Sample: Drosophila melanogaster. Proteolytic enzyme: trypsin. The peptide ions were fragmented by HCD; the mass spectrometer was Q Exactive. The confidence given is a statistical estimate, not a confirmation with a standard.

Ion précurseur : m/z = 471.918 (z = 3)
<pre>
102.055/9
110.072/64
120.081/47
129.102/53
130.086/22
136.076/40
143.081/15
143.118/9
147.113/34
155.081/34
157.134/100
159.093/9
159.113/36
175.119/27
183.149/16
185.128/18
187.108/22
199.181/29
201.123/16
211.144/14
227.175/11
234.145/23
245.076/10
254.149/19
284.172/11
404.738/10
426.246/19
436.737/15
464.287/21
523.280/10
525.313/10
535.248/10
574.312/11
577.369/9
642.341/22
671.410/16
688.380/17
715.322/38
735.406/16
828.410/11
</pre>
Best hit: AIEDIHGLM(ox)ALSK
Chance of being right: 90%
Also possible: none found
Modifications: oxidation on M9; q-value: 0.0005; Measured neutral mass: 1412.732 Da; Order taken from the database: A1-I2, E3-I5, G7-L11
Fragment assignments: immonium E = 102.055, immonium H = 110.072, y1-H2O = 129.102, y1-NH3 = 130.086, y1 = 147.113, a2 = 157.134, b2 = 185.128, y4-NH3++ = 201.123, y2 = 234.145, y8-CH4SO++ = 404.738, y8++ = 436.737, y7-CH4SO = 671.410, y7 = 735.406